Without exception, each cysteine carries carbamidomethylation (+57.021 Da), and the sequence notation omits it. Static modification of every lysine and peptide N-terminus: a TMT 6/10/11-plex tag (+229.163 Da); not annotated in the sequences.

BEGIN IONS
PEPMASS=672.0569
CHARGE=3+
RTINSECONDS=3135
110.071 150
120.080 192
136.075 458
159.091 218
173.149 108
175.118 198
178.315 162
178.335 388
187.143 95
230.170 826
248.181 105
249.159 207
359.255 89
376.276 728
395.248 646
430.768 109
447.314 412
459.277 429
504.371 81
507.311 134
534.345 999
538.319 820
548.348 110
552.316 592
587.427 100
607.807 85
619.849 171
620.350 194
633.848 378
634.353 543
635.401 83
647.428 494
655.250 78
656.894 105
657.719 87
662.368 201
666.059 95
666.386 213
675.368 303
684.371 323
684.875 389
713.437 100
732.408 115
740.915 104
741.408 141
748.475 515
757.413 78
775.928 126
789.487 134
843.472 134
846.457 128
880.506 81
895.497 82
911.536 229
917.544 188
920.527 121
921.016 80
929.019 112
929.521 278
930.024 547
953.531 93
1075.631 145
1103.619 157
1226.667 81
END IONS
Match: KSDAGWYTLSAK (confidence 99%)
Mods: only the fixed ones
Theoretical neutral mass: 2013.1504 Da
Bonds covered: 10 of 11
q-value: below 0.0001
From protein: Myopalladin (MYPN, Q86TC9)
Taxon: Homo sapiens
Measured neutral mass: 2013.149 Da
Assigned peaks:
136.075 Y immonium
159.091 W immonium
230.170 tag ion
359.255 y1-NH3+
376.276 y1+
395.248 b3++
430.768 b4++
447.314 y2+
459.277 b5++
534.345 y3+
552.316 b6++
587.427 b1+
633.848 b7++
634.353 b7++ iso1
647.428 y4+
666.059 precursor-H2O+++
666.386 precursor-NH3+++
675.368 b8-H2O++
684.371 b8++
684.875 b8++ iso1
732.408 b9-NH3++
740.915 b9++
748.475 y5+
789.487 b3+
911.536 y6+
917.544 b5+
1075.631 a6+
1103.619 b6+

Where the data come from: The biological material was derived from Homo sapiens. Conditions of this sample: material: cultured cells. Digestion was done with trypsin. Note that the data were acquired on Orbitrap Fusion Lumos with HCD fragmentation.